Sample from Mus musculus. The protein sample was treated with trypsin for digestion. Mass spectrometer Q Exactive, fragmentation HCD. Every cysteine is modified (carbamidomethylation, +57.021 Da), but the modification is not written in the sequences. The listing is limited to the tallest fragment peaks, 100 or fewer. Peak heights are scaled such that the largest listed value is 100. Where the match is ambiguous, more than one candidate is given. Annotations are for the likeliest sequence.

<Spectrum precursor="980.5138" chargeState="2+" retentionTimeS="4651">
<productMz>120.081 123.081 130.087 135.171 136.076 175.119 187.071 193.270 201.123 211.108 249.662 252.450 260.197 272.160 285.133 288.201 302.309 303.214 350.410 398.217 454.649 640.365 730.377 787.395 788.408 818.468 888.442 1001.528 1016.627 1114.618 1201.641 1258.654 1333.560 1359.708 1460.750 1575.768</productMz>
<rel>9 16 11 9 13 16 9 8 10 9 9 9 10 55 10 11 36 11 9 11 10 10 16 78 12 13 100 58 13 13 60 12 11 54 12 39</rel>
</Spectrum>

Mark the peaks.
y1 +R 175.12
y2 +I 288.20
y6 730.38
y7 +G 787.40
y8 +T 888.44
y9 +I 1001.53
y10 +L 1114.62
y11 +S 1201.64
y13 +GT 1359.71
y14 +T 1460.75
y15 +D 1575.77
y15++ 788.41
b3 +SAI 272.16
int(SL) 201.12

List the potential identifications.
SAILDTGTSLITGPSEEIR
Est. probability: 99%